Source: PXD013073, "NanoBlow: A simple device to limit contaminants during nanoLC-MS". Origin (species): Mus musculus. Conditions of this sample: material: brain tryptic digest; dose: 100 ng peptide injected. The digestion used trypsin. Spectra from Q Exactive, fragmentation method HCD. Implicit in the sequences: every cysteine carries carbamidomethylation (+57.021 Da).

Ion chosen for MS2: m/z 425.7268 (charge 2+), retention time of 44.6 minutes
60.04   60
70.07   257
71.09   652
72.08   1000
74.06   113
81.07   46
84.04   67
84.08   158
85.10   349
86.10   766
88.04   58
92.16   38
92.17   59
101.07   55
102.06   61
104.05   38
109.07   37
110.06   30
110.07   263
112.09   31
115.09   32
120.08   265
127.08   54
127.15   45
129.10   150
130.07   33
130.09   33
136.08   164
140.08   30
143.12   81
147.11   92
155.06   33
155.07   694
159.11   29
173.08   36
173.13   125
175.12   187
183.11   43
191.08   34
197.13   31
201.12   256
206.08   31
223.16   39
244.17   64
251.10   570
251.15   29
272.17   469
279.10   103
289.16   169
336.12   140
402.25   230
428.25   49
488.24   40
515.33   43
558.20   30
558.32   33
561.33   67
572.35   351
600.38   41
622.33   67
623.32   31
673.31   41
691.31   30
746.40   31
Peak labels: 175.12 (y1+) | 289.16 (y3+) | 402.25 (y4+) | 515.33 (y5+) | 572.35 (y6+) | 279.10 (b2+) | 336.12 (b3+) | 88.04 (a1+) | 251.10 (a2+) | 86.10 (imm(L/I)) | 112.09 (imm(R-NH3)) | 136.08 (imm(Y))
Rank 1: DYGLLGGR (near certain, 99%)
Elemental formula: C37H59N11O12
Precursor error: +5.4 ppm
Matched intensity: 30%
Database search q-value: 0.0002
Source protein: Hyaluronan and proteoglycan link protein 2 (Hapln2, Q9ESM3)
Position in protein: 94-101
Order taken from the database: D1-Y2